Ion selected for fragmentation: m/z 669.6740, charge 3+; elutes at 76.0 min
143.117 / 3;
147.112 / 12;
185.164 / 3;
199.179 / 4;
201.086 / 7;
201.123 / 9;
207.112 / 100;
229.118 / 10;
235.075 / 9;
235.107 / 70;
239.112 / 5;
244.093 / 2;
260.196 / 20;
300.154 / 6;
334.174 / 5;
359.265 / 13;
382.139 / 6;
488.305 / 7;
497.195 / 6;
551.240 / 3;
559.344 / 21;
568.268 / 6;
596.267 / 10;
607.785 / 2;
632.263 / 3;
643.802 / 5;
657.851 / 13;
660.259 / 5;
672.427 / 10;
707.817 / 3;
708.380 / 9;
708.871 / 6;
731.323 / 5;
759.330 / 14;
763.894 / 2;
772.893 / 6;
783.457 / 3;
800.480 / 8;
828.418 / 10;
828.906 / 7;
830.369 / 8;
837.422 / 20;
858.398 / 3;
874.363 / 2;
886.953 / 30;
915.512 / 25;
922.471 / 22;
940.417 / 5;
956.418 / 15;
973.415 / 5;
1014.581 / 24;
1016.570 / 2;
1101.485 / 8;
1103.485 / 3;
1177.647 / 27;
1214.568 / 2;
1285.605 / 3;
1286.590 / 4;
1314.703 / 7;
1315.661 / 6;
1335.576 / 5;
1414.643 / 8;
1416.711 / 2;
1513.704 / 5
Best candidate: YAVEETHYVDQIAEVLK (99%)
Modified residues: none | Chemical formula: C91H139N21O30 | Calculated monoisotopic mass: 2005.9997 Da | Precursor mass error: +0.2 ppm | Matched intensity: 76% | Backbone bonds with an ion: 16 of 16 | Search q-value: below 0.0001 | Stretches of unproven order: none
Peak annotations: 147.112 (y1) | 201.086 (int AE) | 201.123 (int VE-CO) | 207.112 (a2) | 229.118 (int VE) | 235.107 (b2) | 239.112 (int TH) | 244.093 (int DQ) | 260.196 (y2) | 300.154 (int AVE) | 334.174 (b3) | 359.265 (y3) | 488.305 (y4) | 497.195 (int EETH) | 559.344 (y5) | 657.851 (y11^2) | 672.427 (y6) | 708.380 (y12^2) | 763.894 (y13-H2O^2) | 772.893 (y13^2) | 783.457 (y7-NH3) | 800.480 (y7) | 828.418 (y14-H2O^2) | 828.906 (y14-NH3^2) | 830.369 (b7) | 837.422 (y14^2) | 886.953 (y15^2) | 915.512 (y8) | 922.471 (y16^2) | 1014.581 (y9) | 1177.647 (y10) | 1314.703 (y11) | 1335.576 (b11)

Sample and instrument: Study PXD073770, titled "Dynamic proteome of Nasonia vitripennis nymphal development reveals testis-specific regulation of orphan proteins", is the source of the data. Material from Nasonia vitripennis was analysed. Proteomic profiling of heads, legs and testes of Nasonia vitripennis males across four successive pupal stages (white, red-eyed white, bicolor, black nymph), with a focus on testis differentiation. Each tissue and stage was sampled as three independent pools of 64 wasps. Digestion protease: trypsin. Recorded on Q Exactive HF.